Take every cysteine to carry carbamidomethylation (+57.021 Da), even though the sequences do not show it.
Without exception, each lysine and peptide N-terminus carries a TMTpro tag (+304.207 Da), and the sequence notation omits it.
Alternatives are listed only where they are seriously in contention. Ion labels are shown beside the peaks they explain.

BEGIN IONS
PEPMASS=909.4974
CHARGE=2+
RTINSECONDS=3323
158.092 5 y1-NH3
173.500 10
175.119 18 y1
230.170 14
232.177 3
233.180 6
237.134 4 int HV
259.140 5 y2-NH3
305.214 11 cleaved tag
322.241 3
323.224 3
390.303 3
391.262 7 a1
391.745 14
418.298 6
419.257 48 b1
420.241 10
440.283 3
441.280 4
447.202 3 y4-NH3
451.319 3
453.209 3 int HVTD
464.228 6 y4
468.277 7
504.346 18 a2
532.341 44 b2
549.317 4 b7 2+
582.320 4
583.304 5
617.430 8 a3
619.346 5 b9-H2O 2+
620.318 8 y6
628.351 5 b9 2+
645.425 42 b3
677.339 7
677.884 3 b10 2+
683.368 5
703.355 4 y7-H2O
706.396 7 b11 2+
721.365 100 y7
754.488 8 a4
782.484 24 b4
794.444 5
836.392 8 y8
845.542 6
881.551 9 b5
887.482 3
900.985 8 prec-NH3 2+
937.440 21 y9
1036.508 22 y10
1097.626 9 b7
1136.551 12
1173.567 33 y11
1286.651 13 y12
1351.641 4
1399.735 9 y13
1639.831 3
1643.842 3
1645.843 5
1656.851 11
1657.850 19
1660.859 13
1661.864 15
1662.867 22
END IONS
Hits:
  NLLHVTDTGVGMTR (high)
Modified residues: only the fixed ones
Precursor error: +0.7 ppm
Intensity explained: 69%
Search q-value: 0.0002
Protein: Endoplasmin (Hsp90b1, Q66HD0)
Residues: 143-156
Protein's organism: Rattus norvegicus

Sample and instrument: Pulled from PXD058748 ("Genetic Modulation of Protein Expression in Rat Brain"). This one is from Rattus norvegicus. Sample details: material: whole brain. Digestion: trypsin. Precursors were fragmented using HCD; instrument: Orbitrap Fusion.